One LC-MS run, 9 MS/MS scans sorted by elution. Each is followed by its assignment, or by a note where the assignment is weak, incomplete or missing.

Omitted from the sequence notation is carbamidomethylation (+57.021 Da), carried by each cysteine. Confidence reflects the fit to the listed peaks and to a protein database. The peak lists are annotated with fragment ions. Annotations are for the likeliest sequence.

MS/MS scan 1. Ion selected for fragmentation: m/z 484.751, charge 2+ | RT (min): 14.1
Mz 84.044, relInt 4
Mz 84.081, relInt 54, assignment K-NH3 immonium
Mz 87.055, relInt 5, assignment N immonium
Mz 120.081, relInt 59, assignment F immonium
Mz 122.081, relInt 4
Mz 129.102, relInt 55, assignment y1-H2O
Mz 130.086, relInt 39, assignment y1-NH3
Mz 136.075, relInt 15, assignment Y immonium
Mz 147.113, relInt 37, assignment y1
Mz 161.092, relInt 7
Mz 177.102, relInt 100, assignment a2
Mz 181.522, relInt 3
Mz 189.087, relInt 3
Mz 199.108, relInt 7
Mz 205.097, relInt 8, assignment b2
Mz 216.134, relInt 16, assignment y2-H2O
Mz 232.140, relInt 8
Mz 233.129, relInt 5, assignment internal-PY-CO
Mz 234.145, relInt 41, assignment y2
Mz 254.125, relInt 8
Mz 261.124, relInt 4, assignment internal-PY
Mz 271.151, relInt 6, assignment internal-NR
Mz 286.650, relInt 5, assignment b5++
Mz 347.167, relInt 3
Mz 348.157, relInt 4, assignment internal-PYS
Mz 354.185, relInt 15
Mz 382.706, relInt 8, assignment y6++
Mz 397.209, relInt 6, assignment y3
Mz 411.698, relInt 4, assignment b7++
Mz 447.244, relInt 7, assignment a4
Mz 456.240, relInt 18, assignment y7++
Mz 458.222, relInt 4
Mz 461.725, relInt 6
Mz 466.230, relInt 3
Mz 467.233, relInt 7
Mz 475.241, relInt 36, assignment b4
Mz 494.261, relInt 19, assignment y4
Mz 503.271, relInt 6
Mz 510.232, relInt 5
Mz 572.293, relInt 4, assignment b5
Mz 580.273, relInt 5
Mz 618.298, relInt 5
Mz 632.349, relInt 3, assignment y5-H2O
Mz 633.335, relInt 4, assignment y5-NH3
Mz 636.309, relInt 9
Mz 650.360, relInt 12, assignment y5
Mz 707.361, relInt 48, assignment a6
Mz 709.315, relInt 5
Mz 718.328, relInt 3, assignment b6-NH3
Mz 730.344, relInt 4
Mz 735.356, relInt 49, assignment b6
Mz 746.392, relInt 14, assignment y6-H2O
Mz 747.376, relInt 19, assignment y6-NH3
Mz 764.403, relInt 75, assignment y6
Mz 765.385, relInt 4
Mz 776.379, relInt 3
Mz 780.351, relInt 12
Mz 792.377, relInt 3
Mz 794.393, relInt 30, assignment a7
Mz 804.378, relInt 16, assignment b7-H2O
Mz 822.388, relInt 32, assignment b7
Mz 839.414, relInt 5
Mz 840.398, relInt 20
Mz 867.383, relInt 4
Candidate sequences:
1. GFNRPYSK (secure)
Molecular formula: C44H65N13O12
Theoretical neutral mass: 967.4876 Da
Share of listed intensity explained: 83%
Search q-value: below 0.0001
Protein: PPIase cyclophilin-type domain-containing protein (KIW84_041491, A0A9D4XD10)
Position in protein: 304-311

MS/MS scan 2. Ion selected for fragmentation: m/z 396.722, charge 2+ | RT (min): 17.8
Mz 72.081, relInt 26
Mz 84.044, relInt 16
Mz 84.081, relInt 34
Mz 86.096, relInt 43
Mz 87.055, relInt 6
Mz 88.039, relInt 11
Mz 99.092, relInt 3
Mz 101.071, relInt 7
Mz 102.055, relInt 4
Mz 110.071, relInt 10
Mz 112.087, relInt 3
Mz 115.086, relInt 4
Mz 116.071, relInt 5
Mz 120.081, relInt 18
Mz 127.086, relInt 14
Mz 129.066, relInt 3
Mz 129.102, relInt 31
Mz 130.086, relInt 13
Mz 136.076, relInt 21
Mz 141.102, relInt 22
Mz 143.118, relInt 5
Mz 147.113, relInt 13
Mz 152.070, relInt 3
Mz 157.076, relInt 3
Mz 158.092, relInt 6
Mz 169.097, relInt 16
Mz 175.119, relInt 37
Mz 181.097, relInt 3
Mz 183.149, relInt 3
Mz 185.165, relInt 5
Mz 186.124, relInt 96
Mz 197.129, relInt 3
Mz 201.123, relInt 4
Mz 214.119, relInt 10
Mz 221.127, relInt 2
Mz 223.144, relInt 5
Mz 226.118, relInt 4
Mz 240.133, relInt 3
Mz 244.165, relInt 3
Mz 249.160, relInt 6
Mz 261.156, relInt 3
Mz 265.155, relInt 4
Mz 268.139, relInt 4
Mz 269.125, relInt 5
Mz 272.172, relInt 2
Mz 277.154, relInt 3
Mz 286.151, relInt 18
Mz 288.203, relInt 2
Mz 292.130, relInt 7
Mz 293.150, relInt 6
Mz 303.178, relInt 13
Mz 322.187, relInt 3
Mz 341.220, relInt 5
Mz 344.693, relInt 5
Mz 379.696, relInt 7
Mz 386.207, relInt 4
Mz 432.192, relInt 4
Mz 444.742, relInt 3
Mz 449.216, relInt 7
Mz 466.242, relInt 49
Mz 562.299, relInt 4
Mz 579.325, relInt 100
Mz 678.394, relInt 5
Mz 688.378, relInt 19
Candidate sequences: unknown

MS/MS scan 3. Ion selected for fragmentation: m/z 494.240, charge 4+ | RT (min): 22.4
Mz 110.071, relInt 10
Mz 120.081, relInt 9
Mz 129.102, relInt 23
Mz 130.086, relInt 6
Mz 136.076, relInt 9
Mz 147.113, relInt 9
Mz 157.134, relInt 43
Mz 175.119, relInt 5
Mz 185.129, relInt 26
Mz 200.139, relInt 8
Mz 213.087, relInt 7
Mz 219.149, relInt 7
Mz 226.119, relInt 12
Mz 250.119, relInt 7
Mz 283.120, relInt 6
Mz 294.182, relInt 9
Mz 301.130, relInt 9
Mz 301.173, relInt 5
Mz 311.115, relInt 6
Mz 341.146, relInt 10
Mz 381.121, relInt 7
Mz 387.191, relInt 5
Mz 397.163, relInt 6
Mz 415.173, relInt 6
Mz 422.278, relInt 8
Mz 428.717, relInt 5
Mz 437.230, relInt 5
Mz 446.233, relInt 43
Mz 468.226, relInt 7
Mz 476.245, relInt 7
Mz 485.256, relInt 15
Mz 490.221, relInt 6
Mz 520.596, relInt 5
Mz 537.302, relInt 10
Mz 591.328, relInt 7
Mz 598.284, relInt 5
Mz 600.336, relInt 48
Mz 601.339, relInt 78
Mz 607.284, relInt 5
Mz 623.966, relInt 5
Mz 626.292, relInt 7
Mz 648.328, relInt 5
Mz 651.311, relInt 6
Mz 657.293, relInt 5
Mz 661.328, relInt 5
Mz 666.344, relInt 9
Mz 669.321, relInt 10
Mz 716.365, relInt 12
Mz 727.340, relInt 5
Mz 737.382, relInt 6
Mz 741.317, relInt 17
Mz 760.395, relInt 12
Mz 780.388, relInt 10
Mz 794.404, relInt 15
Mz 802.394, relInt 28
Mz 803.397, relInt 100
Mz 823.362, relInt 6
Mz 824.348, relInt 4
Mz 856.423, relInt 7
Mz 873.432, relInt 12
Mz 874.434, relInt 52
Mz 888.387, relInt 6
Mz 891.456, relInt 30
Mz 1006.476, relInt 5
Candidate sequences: not identified

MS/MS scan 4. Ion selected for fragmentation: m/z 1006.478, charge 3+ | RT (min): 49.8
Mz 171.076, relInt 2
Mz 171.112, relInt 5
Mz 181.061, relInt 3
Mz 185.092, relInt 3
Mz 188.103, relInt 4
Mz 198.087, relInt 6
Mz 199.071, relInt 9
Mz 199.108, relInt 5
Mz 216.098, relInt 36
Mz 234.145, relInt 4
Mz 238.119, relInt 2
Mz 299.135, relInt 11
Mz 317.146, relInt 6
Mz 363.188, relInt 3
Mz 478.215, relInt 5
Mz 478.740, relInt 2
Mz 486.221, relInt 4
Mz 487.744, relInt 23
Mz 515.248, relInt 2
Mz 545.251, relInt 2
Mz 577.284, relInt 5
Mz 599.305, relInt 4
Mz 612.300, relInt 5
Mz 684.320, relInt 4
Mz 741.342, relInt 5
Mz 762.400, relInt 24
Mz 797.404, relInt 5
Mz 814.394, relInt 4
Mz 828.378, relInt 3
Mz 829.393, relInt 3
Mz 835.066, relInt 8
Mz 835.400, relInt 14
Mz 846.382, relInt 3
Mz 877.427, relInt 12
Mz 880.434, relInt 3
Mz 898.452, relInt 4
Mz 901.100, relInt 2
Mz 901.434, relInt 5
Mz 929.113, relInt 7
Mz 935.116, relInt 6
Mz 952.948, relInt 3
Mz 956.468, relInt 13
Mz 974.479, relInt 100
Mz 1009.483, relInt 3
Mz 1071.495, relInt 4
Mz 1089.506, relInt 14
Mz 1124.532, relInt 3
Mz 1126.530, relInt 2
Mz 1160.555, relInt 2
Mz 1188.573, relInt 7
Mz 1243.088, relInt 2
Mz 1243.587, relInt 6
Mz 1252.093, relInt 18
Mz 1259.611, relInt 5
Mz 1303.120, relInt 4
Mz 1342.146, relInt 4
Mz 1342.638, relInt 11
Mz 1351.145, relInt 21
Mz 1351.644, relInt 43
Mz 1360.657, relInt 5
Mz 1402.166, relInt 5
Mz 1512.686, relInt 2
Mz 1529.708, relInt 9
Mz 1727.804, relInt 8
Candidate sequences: none found

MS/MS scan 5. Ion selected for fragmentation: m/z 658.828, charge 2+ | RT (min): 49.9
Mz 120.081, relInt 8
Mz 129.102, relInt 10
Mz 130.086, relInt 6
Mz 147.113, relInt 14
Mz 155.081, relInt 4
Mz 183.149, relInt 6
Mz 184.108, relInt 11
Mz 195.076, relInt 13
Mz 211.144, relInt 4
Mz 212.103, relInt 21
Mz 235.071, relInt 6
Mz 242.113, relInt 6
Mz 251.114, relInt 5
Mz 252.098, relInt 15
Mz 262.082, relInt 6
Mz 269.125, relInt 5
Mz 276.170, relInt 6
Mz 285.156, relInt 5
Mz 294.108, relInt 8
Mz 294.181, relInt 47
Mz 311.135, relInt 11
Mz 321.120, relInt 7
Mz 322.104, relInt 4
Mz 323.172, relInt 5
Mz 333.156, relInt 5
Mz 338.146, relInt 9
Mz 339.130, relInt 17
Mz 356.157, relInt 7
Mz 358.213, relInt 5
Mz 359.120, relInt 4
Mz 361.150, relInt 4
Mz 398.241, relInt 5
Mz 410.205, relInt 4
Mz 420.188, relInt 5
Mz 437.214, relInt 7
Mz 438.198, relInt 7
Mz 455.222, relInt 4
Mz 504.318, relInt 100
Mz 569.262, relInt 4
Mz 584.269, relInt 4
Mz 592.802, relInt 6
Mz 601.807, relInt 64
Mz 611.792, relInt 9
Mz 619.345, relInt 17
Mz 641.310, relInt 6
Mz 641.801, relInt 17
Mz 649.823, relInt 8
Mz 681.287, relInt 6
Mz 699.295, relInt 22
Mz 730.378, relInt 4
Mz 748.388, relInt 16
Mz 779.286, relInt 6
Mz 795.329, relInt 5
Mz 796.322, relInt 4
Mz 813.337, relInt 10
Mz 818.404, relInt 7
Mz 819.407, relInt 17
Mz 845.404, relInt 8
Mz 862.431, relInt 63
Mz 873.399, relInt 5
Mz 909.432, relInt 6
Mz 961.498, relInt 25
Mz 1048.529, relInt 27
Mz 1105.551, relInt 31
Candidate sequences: unknown

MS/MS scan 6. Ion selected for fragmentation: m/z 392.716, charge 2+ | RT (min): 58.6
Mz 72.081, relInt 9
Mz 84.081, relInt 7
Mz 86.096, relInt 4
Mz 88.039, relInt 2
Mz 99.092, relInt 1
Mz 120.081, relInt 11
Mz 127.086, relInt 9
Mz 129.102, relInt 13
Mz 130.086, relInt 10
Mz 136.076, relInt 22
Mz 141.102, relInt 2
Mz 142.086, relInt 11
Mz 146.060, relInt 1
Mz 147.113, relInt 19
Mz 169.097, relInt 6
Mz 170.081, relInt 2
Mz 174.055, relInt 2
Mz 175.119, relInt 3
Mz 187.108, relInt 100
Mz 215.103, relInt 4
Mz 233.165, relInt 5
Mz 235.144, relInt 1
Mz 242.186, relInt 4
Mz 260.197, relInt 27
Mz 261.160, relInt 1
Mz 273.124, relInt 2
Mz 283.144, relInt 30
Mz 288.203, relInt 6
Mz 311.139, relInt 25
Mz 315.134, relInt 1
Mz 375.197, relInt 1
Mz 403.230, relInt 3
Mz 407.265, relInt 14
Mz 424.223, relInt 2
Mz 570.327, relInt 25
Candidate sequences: unknown

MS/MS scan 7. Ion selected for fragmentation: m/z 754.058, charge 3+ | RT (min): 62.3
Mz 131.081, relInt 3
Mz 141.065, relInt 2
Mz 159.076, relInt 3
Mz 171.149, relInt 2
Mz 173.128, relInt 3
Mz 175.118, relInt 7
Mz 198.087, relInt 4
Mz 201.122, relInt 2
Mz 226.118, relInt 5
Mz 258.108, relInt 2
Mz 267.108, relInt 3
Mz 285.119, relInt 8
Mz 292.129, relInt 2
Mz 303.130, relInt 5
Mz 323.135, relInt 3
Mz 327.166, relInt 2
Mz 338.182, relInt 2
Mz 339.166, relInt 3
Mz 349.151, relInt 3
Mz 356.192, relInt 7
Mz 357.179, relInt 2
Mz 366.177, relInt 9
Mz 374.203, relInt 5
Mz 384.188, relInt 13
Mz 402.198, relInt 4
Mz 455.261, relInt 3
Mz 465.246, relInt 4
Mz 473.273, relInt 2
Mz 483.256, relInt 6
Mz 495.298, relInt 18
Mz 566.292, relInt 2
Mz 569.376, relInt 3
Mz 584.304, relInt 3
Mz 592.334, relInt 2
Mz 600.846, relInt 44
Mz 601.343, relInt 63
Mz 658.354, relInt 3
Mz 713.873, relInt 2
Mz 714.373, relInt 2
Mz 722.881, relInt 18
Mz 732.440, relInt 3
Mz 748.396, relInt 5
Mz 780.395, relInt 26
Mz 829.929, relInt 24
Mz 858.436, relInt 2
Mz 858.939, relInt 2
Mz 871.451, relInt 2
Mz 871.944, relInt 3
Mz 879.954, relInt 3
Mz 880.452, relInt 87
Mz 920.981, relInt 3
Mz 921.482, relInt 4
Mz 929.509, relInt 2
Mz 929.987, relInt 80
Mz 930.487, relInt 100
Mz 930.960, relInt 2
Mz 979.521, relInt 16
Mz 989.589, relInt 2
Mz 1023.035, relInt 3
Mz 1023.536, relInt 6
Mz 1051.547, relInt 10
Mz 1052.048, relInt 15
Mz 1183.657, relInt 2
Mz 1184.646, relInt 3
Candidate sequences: no confident match
Some peaks fit a peptide that may have been co-isolated: GTGSVVTVDQDPNTRYPVVVR, 3+, precursor 753.73. Ions: b2 159.076, y1 175.118, b4 303.130, b5 402.198, y5 569.376, y6 732.440, y8 989.589

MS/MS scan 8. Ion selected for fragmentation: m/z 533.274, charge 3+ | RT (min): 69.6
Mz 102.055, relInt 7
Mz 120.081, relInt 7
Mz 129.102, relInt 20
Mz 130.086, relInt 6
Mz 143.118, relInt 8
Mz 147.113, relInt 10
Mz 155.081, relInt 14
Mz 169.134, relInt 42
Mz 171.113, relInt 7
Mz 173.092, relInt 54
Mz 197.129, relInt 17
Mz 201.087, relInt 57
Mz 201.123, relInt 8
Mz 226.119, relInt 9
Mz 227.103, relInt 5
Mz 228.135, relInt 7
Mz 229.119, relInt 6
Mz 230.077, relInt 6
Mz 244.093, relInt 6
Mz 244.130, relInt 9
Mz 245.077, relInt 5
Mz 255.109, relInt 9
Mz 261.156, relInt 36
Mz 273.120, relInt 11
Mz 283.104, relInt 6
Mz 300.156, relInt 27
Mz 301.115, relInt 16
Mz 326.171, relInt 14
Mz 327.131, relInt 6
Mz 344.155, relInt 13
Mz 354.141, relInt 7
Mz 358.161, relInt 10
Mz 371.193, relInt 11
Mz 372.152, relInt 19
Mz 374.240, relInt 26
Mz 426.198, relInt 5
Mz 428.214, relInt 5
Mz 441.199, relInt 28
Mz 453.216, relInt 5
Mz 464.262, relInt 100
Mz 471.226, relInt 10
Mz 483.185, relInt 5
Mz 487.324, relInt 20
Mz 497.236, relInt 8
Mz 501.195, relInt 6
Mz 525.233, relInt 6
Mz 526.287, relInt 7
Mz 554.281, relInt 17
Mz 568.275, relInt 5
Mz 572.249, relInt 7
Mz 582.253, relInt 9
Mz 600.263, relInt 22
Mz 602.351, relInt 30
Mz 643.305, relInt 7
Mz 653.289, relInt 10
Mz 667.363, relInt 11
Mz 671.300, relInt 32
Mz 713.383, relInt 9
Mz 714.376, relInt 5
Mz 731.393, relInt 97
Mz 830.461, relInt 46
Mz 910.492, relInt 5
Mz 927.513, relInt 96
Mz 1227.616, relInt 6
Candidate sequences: no peptide assigned

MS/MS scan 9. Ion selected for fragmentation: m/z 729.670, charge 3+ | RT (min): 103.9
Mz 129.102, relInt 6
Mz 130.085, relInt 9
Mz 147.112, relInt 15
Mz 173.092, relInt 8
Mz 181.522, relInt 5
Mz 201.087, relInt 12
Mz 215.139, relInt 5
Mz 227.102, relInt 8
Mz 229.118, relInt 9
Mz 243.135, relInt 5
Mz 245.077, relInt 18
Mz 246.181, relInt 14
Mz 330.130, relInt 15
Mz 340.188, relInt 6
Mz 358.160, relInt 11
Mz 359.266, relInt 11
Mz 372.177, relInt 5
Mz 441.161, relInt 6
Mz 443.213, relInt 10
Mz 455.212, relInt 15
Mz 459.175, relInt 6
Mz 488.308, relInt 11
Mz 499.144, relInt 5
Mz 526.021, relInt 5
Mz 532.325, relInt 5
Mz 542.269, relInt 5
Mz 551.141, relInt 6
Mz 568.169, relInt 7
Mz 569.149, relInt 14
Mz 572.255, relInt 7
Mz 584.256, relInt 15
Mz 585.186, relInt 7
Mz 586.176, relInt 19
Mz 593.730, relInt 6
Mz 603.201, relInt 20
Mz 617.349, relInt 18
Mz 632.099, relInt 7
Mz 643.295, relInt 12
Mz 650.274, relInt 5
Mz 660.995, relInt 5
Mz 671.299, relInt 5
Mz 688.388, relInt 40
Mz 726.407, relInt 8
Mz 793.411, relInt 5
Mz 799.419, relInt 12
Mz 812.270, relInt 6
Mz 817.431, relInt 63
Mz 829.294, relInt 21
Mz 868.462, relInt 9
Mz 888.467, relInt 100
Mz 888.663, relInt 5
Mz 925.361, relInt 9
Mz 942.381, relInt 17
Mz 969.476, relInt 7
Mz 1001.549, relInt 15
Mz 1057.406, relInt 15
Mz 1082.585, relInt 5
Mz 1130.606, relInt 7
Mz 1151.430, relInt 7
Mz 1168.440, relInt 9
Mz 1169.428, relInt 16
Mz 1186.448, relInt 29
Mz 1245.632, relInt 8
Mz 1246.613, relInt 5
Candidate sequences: unidentified

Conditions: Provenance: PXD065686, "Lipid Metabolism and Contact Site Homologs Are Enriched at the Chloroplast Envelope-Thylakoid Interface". Sample source (organism): Lathyrus oleraceus. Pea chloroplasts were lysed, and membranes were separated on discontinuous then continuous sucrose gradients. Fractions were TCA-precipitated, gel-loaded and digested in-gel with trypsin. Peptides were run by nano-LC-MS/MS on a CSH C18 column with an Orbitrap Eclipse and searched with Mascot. Recorded for this sample: material: chloroplast membrane fraction; extract: sucrose gradient membrane fraction, in-gel tryptic digest. The peptides result from digestion with trypsin. MS/MS acquired on Orbitrap Eclipse.